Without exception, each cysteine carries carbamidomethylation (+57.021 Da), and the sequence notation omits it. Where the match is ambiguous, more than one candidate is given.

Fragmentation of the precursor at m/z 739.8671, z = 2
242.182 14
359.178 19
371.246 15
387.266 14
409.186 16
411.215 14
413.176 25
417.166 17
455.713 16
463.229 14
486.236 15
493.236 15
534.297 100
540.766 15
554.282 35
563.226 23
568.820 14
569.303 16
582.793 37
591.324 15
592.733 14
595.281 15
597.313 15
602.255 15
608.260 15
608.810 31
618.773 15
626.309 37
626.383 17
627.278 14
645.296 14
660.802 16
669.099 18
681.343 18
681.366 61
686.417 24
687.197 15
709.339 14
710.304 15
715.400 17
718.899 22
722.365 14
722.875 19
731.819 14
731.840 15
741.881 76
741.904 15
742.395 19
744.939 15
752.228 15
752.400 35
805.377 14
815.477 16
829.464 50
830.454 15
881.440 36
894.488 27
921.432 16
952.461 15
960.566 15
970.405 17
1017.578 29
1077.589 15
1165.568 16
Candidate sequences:
#1 LNSPWEAFPVYR | almost certain
PTMs: none
Chemical formula: C71H99N17O18
Matched intensity: 25%
Backbone bonds with an ion: 6 of 11
Precursor neutral mass: 1477.720 Da
Termini: one end was not made by the enzyme
Interpreted peaks: y4 at 534.297 | y5 at 681.366 | y6 at 752.400 | y7 at 881.440 | y9^2 at 582.793 | y10^2 at 626.309 | b6-17 at 710.304 | int. PWE at 413.176

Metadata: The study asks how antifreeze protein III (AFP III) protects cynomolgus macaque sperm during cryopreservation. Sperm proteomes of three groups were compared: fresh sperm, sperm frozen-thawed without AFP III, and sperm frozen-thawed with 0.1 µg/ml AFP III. Recorded for this sample: organism: Macaca fascicularis; material: sperm. Enzyme: trypsin. The spectra were recorded on timsTOF Pro.